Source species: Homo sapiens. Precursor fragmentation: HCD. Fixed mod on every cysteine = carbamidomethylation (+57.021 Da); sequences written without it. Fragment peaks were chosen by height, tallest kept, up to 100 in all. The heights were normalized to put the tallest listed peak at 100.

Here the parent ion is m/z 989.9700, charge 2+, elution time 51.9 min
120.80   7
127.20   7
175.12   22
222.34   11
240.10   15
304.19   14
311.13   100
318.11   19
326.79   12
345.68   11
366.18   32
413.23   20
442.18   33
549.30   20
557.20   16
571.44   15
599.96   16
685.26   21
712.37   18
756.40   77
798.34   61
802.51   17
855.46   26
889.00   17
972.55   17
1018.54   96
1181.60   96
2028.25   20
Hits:
#1 (-17.03)-QQAMDQLYYVTELTHR (high)
Modifications: cyclisation to pyroglutamate on the N-terminus
Molecular formula: C87H131N23O28S
Calculated monoisotopic mass: 1977.9255 Da
Precursor error: -0.0 ppm
Share of listed intensity explained: 72%
Observed mass: 1977.925 Da
Order taken from the database: Q1-Q2, T11-L13, T14-H15
Interpreted peaks: y(1) = 175.12, b(2) = 240.10, b(3) = 311.13, internal AMD = 318.11, y(3) = 413.23, b(4) = 442.18, b(5) = 557.20, b(6) = 685.26, y(6) = 756.40, b(7) = 798.34, y(7) = 855.46, y(8) = 1018.54, y(9) = 1181.60